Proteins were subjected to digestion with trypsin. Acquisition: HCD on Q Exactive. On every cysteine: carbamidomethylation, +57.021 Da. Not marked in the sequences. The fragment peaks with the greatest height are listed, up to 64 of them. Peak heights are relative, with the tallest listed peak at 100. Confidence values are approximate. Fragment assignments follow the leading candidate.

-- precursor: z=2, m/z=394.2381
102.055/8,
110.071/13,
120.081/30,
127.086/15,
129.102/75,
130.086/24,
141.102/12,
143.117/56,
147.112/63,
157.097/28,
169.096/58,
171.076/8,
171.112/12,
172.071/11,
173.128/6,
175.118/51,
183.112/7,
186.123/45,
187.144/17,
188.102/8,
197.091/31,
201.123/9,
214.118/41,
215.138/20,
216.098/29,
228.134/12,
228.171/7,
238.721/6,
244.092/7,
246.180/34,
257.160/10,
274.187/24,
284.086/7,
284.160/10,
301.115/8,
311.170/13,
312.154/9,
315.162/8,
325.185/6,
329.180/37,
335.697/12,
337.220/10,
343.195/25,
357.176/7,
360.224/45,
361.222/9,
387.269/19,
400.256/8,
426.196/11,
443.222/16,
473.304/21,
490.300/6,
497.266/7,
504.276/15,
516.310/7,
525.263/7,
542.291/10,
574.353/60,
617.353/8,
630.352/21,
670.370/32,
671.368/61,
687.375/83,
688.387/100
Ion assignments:
ion	m/z
y1-H2O	129.102
y1-NH3	130.086
y1	147.112
a2	186.123
b2-NH3	197.091
b2	214.118
y2-H2O	228.171
y2	246.180
internal-NTL-H2O	311.170
b3	315.162
internal-NTL	329.180
y6-H2O^2+	335.697
y3-NH3	343.195
y3	360.224
internal-NTLN	443.222
y4	473.304
b5-NH3	525.263
b5	542.291
y5	574.353
y6-NH3	671.368
Top candidate: VNTLNVK [99%]
Modifications: none; Elemental formula: C34H62N10O11; Calculated monoisotopic mass: 786.4600 Da; Bond coverage: 5 of 6; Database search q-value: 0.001; Measured neutral mass: 786.462 Da; Order taken from the database: V1-N2